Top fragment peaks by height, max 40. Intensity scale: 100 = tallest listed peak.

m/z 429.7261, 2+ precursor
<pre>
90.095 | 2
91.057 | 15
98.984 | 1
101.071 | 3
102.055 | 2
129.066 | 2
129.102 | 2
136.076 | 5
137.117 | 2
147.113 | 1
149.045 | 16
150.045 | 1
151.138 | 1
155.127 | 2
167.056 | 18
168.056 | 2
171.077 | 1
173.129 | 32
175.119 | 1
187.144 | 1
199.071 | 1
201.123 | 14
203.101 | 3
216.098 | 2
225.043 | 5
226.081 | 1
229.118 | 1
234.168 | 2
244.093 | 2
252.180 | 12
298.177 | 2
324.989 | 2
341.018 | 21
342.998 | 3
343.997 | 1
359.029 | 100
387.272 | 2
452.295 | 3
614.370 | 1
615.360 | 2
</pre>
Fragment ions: 155.127 = y(1) +K(+8.01), 252.180 = y(2) +P, 452.295 = y(4) +SI, 615.360 = y(5) +Y, 244.093 = b(2) +NE, 137.117 = y(1)-18, 234.168 = y(2)-18, 226.081 = b(2)-18, 216.098 = a(2), 102.055 = imm E, 136.076 = imm Y
Interpretation: NEYSIPK(+8.01)
Confidence in the match: favoured

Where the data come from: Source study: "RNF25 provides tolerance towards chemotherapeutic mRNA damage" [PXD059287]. Sample organism: Homo sapiens. SILAC HAP1 lysates (RIPA, 500 mM NaCl, sonication) pooled 1:1:1, acetone precipitated, trypsin digested; diGly antibody or TiO2 enrichment, SCX fractionation, StageTips; nanoLC C18 55 cm, DDA top15 HCD on Orbitrap. Conditions of this sample: strain: HAP1; material: cells; dose: 5 µM; time: 4 hours; extract: diGly (ubiquitin remnant) peptide enrichment. The sample was digested using trypsin. Instrument: Q Exactive Plus, HCD.